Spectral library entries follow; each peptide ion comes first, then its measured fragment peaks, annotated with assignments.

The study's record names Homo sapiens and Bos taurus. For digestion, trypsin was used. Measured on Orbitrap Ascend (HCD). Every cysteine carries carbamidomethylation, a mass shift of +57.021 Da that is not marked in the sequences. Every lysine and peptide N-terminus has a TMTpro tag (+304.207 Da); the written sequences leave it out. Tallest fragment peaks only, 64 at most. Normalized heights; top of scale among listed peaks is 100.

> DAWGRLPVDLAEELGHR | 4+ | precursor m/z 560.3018
156.592=2 "y2++";
158.090=2 "y1-NH3+";
159.091=4 "immonium W";
173.090=3 "internal AE-CO";
175.117=14 "y1+";
195.085=3 "internal GH";
201.084=3 "internal AE";
230.169=2;
241.078=2 "internal EE-H2O";
241.645=3 "y4++";
259.092=2 "internal EE";
297.157=7 "y5-H2O++";
305.212=3 "cleaved tag";
312.172=5 "y2+";
323.221=4;
325.186=2;
352.675=2;
361.679=5 "y6-H2O++";
369.195=28 "y3+";
370.684=4 "y6++";
406.203=4 "y7++";
420.236=6 "b1+";
445.734=3 "b5++";
451.307=5;
462.748=2 "y8++";
482.280=20 "y4+";
488.273=2;
491.277=5 "b2+";
502.284=8 "b6++";
555.806=2 "p-H2O++++";
556.052=3 "p-NH3++++";
586.347=3;
593.327=4;
600.334=6 "b8++";
606.989=2 "y16+++";
611.322=20 "y5+";
612.333=5;
621.839=2;
638.354=5;
657.368=5;
657.854=100 "b9++";
658.347=58;
658.825=12;
661.414=2;
661.650=3;
664.053=2;
694.718=2;
695.040=4;
695.392=4;
713.888=4;
714.397=42 "b10++";
714.887=25;
722.354=6 "y6-H2O+";
740.359=26 "y6+";
749.407=3;
749.915=33 "b11++";
762.458=3;
811.395=13 "y7+";
814.435=20 "b12++";
878.956=15 "b13++";
964.544=5;
965.528=2;
1159.582=7;
1160.603=4
Assignment confidence: near certain, 99%

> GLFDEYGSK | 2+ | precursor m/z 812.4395
163.201=6;
163.310=3;
173.148=2;
191.916=2;
230.169=14;
280.455=2;
288.201=10;
305.215=4 "cleaved tag";
362.229=4 "b1+";
451.322=3 "y1+";
470.262=2;
475.319=6 "b2+";
595.373=8 "y3+";
622.378=3 "b3+";
737.405=14 "b4+";
758.432=6 "y4+";
803.441=7 "p-H2O++";
803.962=4;
866.448=5 "b5+";
867.439=2;
887.466=10 "y5+";
1002.493=6 "y6+";
1029.523=6 "b6+";
1086.556=3 "b7+";
1140.588=4;
1141.120=4;
1149.535=4;
1191.547=3;
1319.658=3;
1335.707=7;
1336.660=4;
1394.715=8;
1395.658=4;
1450.748=5;
1451.734=6;
1467.784=22;
1468.765=100
Assignment confidence: near certain, 99%